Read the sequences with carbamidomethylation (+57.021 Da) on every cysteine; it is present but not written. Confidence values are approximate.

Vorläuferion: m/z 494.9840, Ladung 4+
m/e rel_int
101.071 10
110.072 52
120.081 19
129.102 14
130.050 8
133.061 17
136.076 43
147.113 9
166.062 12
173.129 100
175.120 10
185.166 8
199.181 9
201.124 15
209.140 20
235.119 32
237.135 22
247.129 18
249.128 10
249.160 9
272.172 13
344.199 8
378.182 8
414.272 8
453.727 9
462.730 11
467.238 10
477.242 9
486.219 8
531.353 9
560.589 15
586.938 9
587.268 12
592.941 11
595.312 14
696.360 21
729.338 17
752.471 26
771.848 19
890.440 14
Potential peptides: {"SIPHSCYEIGHTWHPR": "confident, 99%"}
PTMs: only the fixed ones
Calculated mass: 1975.9111 Da
Share of listed intensity explained: 52%
Bonds covered: 8 of 15
Protein match: Transmembrane protein 135 (TMEM135, A0A8V0XPC3)
Taxon: Gallus gallus
Neutral mass: 1975.907 Da
What each peak is:
175.120  y1
272.172  y2
595.312  y4
696.360  y5
890.440  y7
771.848  y12++
560.589  y13+++
592.941  y14+++
201.124  b2
173.129  a2
235.119  internal PH
110.072  H immonium
136.076  Y immonium

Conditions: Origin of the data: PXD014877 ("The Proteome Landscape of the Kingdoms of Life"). Conditions of this sample: organism: Gallus gallus; fraction: high-pH fraction 7. Protease: trypsin. Peptides were fragmented with HCD and the spectra were recorded on Q Exactive.